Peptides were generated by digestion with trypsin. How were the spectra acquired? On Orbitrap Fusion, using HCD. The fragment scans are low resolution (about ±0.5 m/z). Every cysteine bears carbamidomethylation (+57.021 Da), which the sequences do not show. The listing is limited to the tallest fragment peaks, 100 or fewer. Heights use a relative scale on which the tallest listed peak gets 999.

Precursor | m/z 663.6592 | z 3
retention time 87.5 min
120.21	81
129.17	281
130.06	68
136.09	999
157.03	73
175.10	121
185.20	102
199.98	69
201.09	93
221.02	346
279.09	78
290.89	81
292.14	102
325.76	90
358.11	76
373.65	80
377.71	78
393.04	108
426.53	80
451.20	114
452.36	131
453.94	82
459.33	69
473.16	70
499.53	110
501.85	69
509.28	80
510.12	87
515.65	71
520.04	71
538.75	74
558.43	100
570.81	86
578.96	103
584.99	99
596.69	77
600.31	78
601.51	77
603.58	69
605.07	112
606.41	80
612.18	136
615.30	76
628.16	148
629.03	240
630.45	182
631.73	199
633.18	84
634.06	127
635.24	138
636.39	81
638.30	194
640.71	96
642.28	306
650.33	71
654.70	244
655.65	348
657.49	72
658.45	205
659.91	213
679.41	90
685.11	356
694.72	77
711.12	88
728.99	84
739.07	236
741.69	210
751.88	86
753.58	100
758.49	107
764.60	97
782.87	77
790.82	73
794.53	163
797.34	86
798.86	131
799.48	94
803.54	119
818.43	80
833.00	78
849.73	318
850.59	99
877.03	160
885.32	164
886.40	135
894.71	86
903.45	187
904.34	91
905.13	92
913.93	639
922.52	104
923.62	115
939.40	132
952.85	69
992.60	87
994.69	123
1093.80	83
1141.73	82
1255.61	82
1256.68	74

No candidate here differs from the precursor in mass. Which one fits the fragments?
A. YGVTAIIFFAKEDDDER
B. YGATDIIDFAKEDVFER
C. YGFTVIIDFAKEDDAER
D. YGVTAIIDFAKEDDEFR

Final answer: B, YGATDIIDFAKEDVFER.

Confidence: 99%
Fragment annotation: 120.21 is Imm-F | 136.09 is Imm-Y | 175.10 is y1+ | 221.02 is b2+ | 292.14 is b3+ | 451.20 is y3+ or y11-H2O+++ | 570.81 is y9++ | 685.11 is y11++ | 741.69 is y12++ | 794.53 is y6+ | 849.73 is y14++ | 885.32 is y15++ | 913.93 is y16++ | 922.52 is y7+ | 1255.61 is y10+ | 1256.68 is y10+ M+1